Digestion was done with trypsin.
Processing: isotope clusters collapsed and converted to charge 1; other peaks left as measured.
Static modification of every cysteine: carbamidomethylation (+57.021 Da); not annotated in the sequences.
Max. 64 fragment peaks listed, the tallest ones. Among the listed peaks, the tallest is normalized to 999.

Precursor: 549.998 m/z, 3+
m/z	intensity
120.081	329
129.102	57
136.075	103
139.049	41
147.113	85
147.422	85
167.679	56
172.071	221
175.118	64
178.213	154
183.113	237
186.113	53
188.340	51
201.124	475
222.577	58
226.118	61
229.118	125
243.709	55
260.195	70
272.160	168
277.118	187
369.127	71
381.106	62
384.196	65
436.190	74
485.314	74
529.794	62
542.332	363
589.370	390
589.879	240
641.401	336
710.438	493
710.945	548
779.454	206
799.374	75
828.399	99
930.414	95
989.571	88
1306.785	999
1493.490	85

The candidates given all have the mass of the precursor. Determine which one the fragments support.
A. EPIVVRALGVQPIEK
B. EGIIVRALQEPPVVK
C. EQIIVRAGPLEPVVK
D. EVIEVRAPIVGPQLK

Answer: D, EVIEVRAPIVGPQLK. Matching b and y ions: 1 for A, 1 for B, 1 for C and 9 for D.

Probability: 99%
What each peak is:
  147.113 y1
  260.195 y2
  485.314 y4
  542.332 y5
  641.401 y6
  589.370 y11²⁺
  1306.785 y12
  710.438 y13²⁺
  229.118 b2
  129.102 y1-H2O
  779.454 b7-H2O
  989.571 b9-H2O
  201.124 a2
  226.118 int. PQ
  710.945 y13²⁺+i